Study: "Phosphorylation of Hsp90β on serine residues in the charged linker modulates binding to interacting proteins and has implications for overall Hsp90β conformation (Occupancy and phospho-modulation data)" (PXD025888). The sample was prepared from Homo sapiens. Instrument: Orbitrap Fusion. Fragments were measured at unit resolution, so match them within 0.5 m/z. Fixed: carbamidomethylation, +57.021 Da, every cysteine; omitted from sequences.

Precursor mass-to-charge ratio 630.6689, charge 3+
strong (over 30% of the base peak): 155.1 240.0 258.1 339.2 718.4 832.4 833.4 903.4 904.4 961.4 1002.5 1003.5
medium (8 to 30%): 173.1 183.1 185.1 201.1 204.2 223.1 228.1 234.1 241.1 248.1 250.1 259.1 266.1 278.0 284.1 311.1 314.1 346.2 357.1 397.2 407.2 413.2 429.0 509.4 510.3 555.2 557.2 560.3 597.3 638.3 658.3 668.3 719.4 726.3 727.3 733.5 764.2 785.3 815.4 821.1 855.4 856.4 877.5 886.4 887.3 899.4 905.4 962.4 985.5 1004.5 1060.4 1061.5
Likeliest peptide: K[Label:13C(6)15N(2)]LNYEENK[Label:13C(6)15N(2)]EESLLEK[Label:13C(6)15N(2)] (0.99)
Mods: a heavy SILAC label on K1, a heavy SILAC label on K8 and a heavy SILAC label on K15
Elemental formula: C63[13C]18H132N14[15N]6O30
Matched intensity: 22%
Backbone bonds with an ion: 11 of 14
Species: Homo sapiens
Neutral mass: 1888.985 Da
Order not shown by the fragments: N3-E6
Fragment ions: 155.1 is y1+; 250.1 is b2+; 266.1 is y2-H2O+; 284.1 is y2+; 346.2 is b3-H2O+; 397.2 is y3+; 510.3 is y4+; 597.3 is y5+; 638.3 is b5-H2O+ or b10-H2O++; 726.3 is y6+; 727.3 is y6+ M+1; 785.3 is b6+; 821.1 is y13++; 855.4 is y7+; 856.4 is y7+ M+1; 877.5 is y14++; 899.4 is b7+